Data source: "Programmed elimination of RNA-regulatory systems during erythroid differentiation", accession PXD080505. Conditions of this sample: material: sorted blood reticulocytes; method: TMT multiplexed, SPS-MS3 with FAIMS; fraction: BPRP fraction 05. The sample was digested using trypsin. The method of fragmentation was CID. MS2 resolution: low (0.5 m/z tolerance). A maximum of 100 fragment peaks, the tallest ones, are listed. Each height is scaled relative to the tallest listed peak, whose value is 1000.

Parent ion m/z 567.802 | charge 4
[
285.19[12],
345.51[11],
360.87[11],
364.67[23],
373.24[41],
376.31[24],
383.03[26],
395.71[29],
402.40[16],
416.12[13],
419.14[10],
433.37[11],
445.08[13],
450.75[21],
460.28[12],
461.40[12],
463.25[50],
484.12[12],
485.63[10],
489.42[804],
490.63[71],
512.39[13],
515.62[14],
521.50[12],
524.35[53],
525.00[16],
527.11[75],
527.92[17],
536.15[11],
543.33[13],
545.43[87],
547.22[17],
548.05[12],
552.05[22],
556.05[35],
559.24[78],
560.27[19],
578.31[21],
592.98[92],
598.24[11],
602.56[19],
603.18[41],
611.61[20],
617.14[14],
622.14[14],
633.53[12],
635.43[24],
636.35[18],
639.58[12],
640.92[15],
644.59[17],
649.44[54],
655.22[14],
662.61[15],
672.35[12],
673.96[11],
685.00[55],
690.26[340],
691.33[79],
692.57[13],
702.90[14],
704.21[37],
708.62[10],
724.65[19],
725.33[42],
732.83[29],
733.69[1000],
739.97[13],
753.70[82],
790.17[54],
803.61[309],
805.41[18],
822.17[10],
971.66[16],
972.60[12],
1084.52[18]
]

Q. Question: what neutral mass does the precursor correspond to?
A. A neutral mass of 2267.179 Da follows from (m/z − 1.00728) × 4.

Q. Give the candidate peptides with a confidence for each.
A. [+229.1629]-DDVMLPALHFHQGDSK[+229.1629] (confidence 0.99)

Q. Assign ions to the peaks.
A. {"y11(2+)": 733.69, "y11(3+)": 489.42, "b4": 690.26, "y8(2+)": 592.98, "b12(3+)": 545.43, "b11(2+)": 753.70, "b4 13C": 691.33, "b3": 559.24, "y12(2+)": 790.17, "y9(2+)": 649.44, "y7(2+)": 524.35, "y2": 463.25, "y1": 376.31, "y4": 635.43, "y3": 578.31, "b3 13C": 560.27}

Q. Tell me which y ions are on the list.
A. y1, y2, y3, y4, y7, y8, y9, y11 and y12.

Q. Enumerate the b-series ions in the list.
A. b3, b4, b11 and b12.

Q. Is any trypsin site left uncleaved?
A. No missed cleavages.

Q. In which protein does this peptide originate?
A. TBC1 domain family member 15 (Tbc1d15, Q9CXF4, Mus musculus), residues 156 to 171.